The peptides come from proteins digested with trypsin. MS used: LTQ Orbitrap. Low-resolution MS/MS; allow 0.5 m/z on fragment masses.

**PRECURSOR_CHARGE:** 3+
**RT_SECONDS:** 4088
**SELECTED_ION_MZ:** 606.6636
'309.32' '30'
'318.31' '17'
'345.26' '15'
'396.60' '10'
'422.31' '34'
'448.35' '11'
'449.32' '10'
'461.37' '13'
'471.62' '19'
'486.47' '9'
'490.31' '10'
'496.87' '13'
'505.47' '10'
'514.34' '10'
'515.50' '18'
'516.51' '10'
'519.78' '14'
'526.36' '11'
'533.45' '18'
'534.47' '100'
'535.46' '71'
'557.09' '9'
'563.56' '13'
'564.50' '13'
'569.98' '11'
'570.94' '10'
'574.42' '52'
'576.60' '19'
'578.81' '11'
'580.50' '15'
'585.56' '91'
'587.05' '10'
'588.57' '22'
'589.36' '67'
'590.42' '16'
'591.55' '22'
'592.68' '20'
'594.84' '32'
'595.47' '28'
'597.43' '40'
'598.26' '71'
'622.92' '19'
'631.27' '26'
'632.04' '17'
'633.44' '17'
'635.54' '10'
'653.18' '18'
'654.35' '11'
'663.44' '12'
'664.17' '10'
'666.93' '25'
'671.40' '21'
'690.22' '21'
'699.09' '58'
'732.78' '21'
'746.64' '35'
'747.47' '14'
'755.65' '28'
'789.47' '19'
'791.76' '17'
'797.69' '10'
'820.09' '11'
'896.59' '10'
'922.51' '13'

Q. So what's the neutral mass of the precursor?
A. Evaluating 3 × (m/z − 1.00728) gives 1816.969 Da.

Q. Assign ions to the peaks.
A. y2 (309.32) | y3 (422.31) | b4 (486.47) | b9++ (514.34) | y9++ (574.42) | y5 (663.44) | y11++ (666.93) | b6 (671.40) | b12++ (699.09) | y12++ (732.78) | b13-H2O++ (746.64) | b13++ (755.65) | b8 (896.59) | y7 (922.51)

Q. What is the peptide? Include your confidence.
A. QLIMANPQMQQLIQR(+6)
Probability: 0.99

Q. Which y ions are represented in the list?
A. y2, y3, y5, y7, y9, y11 and y12.

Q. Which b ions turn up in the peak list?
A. b4, b6, b8, b9, b12 and b13.

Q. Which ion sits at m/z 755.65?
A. m/z 755.65 is assigned as b13++, that is, the first 13 residues (QLIMANPQMQQLI), charge 2+.

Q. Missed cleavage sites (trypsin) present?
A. It has none.